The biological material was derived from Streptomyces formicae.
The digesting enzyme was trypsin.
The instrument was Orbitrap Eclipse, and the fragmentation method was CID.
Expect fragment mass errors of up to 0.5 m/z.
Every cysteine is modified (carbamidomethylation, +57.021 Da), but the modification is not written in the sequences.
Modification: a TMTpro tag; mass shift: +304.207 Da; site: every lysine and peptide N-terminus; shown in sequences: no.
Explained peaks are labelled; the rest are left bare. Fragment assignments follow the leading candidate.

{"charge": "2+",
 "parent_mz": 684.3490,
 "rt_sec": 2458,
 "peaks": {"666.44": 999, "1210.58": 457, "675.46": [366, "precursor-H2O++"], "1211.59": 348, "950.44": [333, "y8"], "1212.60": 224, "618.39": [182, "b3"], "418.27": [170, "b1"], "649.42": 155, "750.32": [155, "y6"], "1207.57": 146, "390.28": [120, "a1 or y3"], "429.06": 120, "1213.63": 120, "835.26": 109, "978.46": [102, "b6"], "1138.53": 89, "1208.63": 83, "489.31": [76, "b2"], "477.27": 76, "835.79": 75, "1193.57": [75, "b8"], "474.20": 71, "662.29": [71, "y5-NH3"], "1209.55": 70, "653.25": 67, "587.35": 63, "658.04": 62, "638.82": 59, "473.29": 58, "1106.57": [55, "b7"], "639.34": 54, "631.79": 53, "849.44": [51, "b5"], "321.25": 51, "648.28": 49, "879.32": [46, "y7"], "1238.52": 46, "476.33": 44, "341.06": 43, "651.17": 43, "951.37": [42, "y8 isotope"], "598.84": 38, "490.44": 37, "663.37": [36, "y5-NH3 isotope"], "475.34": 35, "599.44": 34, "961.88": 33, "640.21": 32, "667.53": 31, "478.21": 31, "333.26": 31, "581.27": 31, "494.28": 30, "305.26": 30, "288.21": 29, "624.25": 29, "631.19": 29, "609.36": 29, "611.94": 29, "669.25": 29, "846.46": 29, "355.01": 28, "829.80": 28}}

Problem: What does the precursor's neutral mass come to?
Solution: Neutral mass: 1366.683 Da; formula: (m/z − 1.00728) × 2.

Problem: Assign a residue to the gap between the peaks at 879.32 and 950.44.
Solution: Between the peaks lies a gap of 71.12, matching alanine (A), for which the residue mass is 71.04.

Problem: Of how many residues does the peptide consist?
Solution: The peptide is 9 residues long.

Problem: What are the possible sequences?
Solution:
  IAEACEQSR (confident)

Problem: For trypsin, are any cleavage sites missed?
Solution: None.